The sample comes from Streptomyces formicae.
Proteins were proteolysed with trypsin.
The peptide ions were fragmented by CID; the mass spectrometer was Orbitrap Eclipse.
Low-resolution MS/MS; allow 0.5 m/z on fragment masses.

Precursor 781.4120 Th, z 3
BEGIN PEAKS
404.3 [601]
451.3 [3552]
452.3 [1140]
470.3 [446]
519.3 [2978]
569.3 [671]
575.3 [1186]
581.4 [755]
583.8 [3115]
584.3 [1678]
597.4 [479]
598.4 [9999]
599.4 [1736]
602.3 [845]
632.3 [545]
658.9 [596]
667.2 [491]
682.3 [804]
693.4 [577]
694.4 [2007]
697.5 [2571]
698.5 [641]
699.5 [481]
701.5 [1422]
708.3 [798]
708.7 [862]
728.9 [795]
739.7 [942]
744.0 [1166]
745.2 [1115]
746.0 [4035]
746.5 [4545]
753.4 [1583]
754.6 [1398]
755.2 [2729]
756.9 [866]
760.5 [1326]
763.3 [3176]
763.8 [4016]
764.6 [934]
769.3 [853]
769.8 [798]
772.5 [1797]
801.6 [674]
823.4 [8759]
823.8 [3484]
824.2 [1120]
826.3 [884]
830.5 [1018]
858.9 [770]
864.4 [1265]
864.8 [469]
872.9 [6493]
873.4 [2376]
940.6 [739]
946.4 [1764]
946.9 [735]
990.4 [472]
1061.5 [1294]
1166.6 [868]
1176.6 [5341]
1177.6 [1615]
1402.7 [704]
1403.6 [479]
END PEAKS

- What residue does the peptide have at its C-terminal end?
  K (lysine).

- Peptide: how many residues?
  The peptide is 15 residues long.

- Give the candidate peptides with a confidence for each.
    [TMTpro]-PTVVEC[Carbamidomethyl]ADPENEVFK[TMTpro] - 99%

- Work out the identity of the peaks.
  451.3,y1
452.3,y1 iso1
581.4,y2-17
583.8,y7(2+)
598.4,y2
599.4,y2 iso1
602.3,b3
697.5,y3
698.5,y3 iso1
701.5,b4
756.9,y10(2+)
823.4,b12(2+)
830.5,b5
872.9,b13(2+)
940.6,y5
946.4,b14(2+)
990.4,b6
1061.5,b7
1166.6,y7
1176.6,b8
1177.6,b8 iso1
1402.7,b10
1403.6,b10 iso1